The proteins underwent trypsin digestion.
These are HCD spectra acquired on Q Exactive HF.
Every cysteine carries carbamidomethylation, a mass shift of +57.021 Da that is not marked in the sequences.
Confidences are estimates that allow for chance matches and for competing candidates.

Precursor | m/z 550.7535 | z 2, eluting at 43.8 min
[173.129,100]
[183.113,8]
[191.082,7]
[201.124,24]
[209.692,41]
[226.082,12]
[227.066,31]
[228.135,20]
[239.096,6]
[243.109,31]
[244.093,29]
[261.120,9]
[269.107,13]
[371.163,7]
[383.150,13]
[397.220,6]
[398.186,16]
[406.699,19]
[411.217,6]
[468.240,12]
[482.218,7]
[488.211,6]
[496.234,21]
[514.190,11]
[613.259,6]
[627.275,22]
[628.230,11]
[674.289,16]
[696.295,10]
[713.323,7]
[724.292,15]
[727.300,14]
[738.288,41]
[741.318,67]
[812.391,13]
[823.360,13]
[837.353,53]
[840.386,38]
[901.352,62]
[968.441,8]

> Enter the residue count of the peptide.
Its length is 9 residues.

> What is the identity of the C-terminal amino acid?
Asparagine [N].

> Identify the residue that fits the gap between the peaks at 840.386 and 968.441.
The spacing comes out at 128.055. That corresponds to glutamine (Q), residue mass 128.059.

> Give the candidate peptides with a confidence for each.
LNMHMNVQN
Confidence in the match: almost certain

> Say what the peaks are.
{"228.135": "b2", "243.109": "y2-H2O", "244.093": "y2-NH3", "261.120": "y2", "371.163": "b6²⁺", "383.150": "int NMH", "468.240": "a4", "482.218": "int HMNV", "496.234": "b4", "514.190": "int NMHM", "627.275": "b5", "713.323": "a6", "724.292": "b6-NH3", "741.318": "b6", "812.391": "a7", "823.360": "b7-NH3", "840.386": "b7", "968.441": "b8"}